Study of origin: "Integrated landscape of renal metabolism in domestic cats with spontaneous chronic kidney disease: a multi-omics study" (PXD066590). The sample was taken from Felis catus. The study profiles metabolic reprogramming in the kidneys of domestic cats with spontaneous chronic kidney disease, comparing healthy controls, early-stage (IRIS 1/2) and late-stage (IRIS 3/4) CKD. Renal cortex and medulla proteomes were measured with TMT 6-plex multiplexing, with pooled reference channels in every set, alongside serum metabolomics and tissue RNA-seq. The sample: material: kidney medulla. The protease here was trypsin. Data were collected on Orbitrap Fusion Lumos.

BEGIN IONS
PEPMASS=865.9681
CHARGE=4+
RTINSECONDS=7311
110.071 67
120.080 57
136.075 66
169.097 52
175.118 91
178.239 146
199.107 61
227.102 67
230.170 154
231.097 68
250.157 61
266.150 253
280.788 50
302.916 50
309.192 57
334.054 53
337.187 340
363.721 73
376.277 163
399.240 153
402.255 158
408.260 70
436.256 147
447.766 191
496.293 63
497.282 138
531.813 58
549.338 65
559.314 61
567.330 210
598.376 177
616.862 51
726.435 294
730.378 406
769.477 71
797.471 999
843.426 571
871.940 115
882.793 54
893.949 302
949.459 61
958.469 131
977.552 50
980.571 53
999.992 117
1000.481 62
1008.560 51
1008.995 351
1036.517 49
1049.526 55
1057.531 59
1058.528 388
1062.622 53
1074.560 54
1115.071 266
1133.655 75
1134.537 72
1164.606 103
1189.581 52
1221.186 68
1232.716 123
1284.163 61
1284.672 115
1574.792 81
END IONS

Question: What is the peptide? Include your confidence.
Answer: (tmt)-TAPVQAPPAAVIVTETPEPAMTSGVYRPPGAR
Certainty: 99%
Other contenders: none close

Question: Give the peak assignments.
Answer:
| m/z | ion |
|---|---|
| 175.118 | y1+ |
| 497.282 | y5+ |
| 730.378 | y14++ |
| 843.426 | y16++ |
| 893.949 | y17++ |
| 958.469 | y18++ |
| 1008.995 | y19++ |
| 1058.528 | y20++ |
| 1115.071 | y21++ |
| 1164.606 | y22++ |
| 1284.163 | y25++ |
| 402.255 | b2+ |
| 598.376 | b4+ |
| 726.435 | b5+ |
| 797.471 | b6+ |
| 1062.622 | b9+ |
| 1133.655 | b10+ |
| 1232.716 | b11+ |
| 949.459 | y18-H2O++ |
| 999.992 | y19-H2O++ |
| 1000.481 | y19-NH3++ |
| 1049.526 | y20-H2O++ |
| 769.477 | a6+ |
| 169.097 | AP internal |
| 199.107 | TP internal |
| 227.102 | PE internal |
| 231.097 | TE internal |
| 266.150 | APP internal |
| 337.187 | APPA internal |
| 436.256 | PPAAV internal |
| 549.338 | PPAAVI internal |
| 136.075 | immonium Y |
| 230.170 | tag ion |
| 1284.672 | y25++ isotope |

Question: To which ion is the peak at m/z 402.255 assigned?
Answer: m/z 402.255 is identified as b2+, representing the first 2 residues (TA), charge 1+.

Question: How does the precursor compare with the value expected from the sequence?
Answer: Expected m/z 865.9670; deviation +1.3 ppm.

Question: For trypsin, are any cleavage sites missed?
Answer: Missed sites: 0.